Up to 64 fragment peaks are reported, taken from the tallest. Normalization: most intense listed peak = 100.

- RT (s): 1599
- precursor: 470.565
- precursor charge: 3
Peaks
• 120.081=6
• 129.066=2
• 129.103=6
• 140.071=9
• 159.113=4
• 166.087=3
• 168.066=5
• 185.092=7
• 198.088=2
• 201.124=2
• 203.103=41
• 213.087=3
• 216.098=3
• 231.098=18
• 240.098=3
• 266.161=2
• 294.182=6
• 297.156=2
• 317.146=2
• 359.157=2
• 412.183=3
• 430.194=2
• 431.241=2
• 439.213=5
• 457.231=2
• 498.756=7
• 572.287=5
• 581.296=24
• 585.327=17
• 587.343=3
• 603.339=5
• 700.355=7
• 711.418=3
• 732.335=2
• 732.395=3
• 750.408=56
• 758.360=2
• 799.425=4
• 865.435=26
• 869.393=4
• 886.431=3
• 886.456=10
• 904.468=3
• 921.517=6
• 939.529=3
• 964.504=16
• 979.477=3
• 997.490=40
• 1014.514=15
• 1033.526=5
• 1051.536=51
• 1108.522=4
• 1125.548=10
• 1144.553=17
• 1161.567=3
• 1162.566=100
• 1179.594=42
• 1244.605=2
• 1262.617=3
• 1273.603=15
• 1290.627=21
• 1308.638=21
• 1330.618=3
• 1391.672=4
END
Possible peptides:
1. TEQSVDYRHKF - 99%
PTMs: none
Bonds covered: 10 of 10
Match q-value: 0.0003
Measured neutral mass: 1408.673 Da
Peak identities:
166.087  y1
294.182  y2
431.241  y3
587.343  y4
750.408  y5
865.435  y6
964.504  y7
1051.536  y8
1179.594  y9
1308.638  y10
231.098  b2
359.157  b3
1244.605  b10
1033.526  y8-H2O
1162.566  y9-NH3
581.296  y9-H2O 2+
1290.627  y10-H2O
213.087  b2-H2O
203.103  a2
198.088  internal-QS-H2O
216.098  internal-QS
266.161  internal-HK
430.194  internal-QSVD
457.231  internal-YRH
585.327  internal-YRHK
120.081  imm F

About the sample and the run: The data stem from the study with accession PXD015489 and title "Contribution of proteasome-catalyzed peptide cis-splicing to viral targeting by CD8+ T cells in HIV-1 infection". The sample originates from Homo sapiens. Conditions of this sample: strain: C8166; material: T cell line cells; treatment: uninfected; extract: HLA class I-bound peptides (W6/32 immunoprecipitation). Was there a digestion step? No, the peptides were measured without protease treatment. Analysis was carried out on Orbitrap Fusion Lumos.